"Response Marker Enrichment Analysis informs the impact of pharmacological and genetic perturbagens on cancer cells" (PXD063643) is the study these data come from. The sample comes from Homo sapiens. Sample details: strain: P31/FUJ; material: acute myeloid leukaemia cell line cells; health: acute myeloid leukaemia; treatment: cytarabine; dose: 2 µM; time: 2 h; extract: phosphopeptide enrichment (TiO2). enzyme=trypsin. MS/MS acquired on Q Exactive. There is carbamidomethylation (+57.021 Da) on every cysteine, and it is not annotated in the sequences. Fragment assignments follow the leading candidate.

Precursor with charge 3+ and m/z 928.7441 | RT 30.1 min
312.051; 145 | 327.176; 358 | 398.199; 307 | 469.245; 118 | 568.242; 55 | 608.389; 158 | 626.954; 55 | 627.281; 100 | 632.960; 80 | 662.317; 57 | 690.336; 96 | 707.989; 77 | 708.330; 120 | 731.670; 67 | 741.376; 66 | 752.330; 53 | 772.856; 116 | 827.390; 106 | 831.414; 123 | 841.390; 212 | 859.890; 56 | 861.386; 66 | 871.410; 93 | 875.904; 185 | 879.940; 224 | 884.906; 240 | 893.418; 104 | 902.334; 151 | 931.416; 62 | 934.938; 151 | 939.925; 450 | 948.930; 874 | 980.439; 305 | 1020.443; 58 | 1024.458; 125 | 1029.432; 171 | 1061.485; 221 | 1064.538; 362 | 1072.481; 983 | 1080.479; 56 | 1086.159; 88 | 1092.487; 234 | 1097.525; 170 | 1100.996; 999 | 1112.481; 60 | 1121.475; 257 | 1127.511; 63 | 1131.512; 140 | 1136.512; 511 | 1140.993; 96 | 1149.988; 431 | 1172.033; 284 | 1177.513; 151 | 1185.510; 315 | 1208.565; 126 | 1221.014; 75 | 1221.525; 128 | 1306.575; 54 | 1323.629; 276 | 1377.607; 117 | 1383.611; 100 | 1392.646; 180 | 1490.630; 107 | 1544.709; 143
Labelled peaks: b6 (608.389) | b15++ (772.856) | b16++ (841.390) | b17-H2O++ (875.904) | b17++ (884.906) | b18-H2O++ (939.925) | b18++ (948.930) | b20++ (1061.485) | b10 (1064.538) | b22-H2O++ (1131.512) | b15 (1544.709)
What it could be:
- RLLGPAPEDDGGHNDHSQPQASQDQD (0.90)
Modified residues: none
Molecular formula: C112H170N38O46
Mass error: -1.0 ppm
Explained intensity: 25%
Cleavages seen: 7 of 25
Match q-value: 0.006
Protein match: Zinc finger protein 592 (ZNF592, Q92610)
Residues: 1234-1259
Taxon: Homo sapiens
Residues the ladder does not order: R1-A6, P7-D10, G11-D15, P19-Q20, A21-D26